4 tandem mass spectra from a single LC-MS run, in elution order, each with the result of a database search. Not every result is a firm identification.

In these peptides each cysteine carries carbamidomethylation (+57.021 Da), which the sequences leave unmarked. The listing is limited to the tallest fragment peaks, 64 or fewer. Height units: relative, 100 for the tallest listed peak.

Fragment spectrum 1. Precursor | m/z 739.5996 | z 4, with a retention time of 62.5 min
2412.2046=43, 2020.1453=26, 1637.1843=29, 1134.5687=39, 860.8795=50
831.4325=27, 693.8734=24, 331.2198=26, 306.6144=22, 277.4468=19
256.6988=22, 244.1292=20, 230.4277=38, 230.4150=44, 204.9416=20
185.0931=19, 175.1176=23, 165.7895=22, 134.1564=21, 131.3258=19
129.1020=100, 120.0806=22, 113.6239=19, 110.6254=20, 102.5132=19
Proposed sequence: KFLVTSATNGDVPCSDTTGIQEDADRR with an M+2 precursor
Reliability: 0.50
Also possible: KFLVTSATN[+0.9840]GDVPCSDTTGIQEDADRR with an M+1 precursor (0.10)
Deamidation and a 13C precursor both add about 1 Da.
Measured neutral mass: 2954.369 Da (M+2 peak)
What each peak is, assuming the first: y(15)(2+) = 860.88; b(11) = 1134.57; y(2) = 331.22; y(1) = 175.12; imm. F = 120.08

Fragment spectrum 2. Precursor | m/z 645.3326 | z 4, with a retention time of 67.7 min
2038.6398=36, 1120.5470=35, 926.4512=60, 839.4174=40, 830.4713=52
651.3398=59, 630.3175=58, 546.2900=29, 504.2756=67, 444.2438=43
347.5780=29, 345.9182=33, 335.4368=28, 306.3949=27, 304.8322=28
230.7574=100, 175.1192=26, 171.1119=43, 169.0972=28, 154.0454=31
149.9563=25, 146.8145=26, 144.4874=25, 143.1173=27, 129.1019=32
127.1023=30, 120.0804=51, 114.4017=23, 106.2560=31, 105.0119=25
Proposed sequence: RISSADPDKLQTEPLSTSFEISR with an M+1 precursor
Reliability: 0.85
Also possible: none in contention
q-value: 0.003
Taxon: Homo sapiens
Measured neutral mass: 2577.301 Da (M+1 peak)
Stretches of unproven order: R1-D6, P7-L15, T17-S18, E20-S22
What each peak is: y(4) = 504.28; y(8) = 926.45; y(5) = 651.34; b(6) = 630.32; imm. F = 120.08; y(7) = 839.42; y(1) = 175.12

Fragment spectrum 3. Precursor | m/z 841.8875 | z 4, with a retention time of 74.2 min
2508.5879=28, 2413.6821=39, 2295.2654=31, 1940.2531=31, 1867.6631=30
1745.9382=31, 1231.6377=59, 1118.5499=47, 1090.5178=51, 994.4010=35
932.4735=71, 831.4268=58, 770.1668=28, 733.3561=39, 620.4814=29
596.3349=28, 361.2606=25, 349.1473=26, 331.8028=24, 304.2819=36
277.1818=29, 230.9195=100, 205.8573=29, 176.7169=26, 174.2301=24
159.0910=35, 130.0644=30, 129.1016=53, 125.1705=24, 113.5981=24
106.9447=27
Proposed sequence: QFQGHTDGASCIDISNDGTKLWTGGLDNTVR with an M+1 precursor
Reliability: 0.25
Also possible: QFQGHTDGASCIDISN[+0.9840]DGTKLWTGGLDNTVR (0.25); QFQ[+0.9840]GHTDGASCIDISNDGTKLWTGGLDNTVR (0.05)
Deamidation and a 13C precursor both add about 1 Da.
Measured neutral mass: 3363.521 Da (M+1 peak)
What each peak is, assuming the first: y(9) = 932.47; y(11) = 1231.64; y(8) = 831.43; y(10) = 1118.55; imm. W = 159.09; b(19)-NH3(2+) = 994.40

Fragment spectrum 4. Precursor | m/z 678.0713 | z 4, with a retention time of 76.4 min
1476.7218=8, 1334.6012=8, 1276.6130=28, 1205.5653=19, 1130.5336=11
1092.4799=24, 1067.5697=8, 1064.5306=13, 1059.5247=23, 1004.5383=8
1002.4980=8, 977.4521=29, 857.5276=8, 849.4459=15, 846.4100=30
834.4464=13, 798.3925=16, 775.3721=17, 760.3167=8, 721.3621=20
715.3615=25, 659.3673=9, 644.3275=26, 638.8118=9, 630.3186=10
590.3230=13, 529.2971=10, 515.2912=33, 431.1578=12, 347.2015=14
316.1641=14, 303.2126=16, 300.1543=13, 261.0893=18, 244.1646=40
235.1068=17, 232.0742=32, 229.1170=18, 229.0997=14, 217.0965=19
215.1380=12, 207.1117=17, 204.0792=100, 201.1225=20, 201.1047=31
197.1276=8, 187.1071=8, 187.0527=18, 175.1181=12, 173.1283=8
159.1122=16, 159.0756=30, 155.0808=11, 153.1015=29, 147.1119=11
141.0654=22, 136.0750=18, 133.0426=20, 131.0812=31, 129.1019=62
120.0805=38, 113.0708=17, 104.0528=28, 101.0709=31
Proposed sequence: CAPMSDLTDLKSLPDTELMKDTAR with an M+1 precursor
Reliability: 0.90
Also possible: none in contention
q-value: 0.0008
Taxon: Homo sapiens
Measured neutral mass: 2708.256 Da (M+1 peak)
Stretches of unproven order: C1-A2, P3-K11, S12-L13, P14-D15, T16-E17, K20-D21, T22-A23
What each peak is: a(2) = 204.08; b(2) = 232.07; imm. M = 104.05; y(11) = 1276.61; y(6) = 721.36; a(1) = 133.04; y(3) = 347.20; y(7) = 834.45; y(5) = 590.32; y(9) = 1064.53; y(1) = 175.12; internal PMSD = 431.16; y(11)(2+) = 638.81; y(13) = 1476.72

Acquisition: Source organism: Homo sapiens. The sample: strain: HEK293T; material: cells, streptavidin pull-down of biotinylated proteins; treatment: biotin; dose: 500 µM biotin; time: 0.5 h biotin labelling; medium: DMEM with 10% fetal bovine serum. The enzyme used for digestion was trypsin. Instrument used: LTQ Orbitrap Velos. Fragmentation used: HCD.